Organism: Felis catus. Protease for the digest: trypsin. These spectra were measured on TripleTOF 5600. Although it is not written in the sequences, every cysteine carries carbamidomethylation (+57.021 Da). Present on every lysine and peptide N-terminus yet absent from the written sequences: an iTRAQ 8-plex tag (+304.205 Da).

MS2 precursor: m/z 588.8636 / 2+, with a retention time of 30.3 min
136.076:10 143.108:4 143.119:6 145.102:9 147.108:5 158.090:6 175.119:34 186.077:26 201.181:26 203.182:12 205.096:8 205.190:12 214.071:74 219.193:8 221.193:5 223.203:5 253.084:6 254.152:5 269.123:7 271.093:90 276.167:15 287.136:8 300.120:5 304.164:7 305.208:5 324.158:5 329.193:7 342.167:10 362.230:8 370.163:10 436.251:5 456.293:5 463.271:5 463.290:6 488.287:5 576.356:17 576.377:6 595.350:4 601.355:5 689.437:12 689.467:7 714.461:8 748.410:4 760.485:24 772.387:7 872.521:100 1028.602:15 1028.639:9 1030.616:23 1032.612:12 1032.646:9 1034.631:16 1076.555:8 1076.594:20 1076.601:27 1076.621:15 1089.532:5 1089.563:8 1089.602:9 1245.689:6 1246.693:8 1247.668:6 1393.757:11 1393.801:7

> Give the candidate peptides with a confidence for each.
GTLLAIER
Conf.: confident, 99%

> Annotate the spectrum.
y1 175.119; b5 760.485; b3 576.356; b4 689.437; y2-17 287.136; b1 362.230; y6 714.461; y2 304.164; y1-17 158.090; b2 463.290; y4 488.287; y5 601.355